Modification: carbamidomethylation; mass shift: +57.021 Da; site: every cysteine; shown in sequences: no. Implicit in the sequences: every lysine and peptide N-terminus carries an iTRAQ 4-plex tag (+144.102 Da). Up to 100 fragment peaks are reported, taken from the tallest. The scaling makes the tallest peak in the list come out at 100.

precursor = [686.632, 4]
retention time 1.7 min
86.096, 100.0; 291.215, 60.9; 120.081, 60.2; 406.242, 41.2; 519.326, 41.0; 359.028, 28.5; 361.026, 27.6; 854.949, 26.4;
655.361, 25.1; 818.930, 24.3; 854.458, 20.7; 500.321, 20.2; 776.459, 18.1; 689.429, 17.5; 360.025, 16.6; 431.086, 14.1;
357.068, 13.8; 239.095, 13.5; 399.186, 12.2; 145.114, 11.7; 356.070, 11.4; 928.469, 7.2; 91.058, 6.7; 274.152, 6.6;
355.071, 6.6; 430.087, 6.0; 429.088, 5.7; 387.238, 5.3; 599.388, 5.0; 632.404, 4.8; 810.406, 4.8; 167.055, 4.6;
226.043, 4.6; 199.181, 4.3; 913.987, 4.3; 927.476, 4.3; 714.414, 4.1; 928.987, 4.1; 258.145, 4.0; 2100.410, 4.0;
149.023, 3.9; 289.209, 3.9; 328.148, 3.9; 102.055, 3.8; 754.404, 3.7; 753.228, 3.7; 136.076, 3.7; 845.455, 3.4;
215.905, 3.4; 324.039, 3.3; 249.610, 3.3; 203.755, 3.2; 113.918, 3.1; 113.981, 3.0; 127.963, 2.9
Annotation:
mz,ion
291.215,y1 +K
406.242,y2 +D
519.326,y3 +L
632.404,y4 +L
689.429,y5 +G
776.459,y6 +S
274.152,b1 +E
387.238,b2 +L
500.321,b3 +L
599.388,b4 +V
714.414,b5 +D
655.361,b8²⁺ +CYK
754.404,b10²⁺ +PT
818.930,b11²⁺ +E
854.458,b12²⁺ +A
810.406,b11-NH3²⁺
845.455,b12-H2O²⁺
258.145,ISG internal
328.148,PTE internal
399.186,PTEA internal
86.096,immonium L/I
102.055,immonium E
120.081,immonium F
136.076,immonium Y
Proposed peptides:
1. ELLVDCYKPTEAFISGLLDK [0.99]
Modifications: only the fixed ones
Molecular formula: C117[13C]9H203N26[15N]3O36S
Theoretical neutral mass: 2742.4879 Da
Intensity explained: 66%
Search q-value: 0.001
Order taken from the database: C6-K8, P9-T10, F13-I14

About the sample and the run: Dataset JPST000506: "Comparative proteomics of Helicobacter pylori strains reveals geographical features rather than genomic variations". Sample conditions: organism: Helicobacter pylori. Proteins were cut into peptides with trypsin.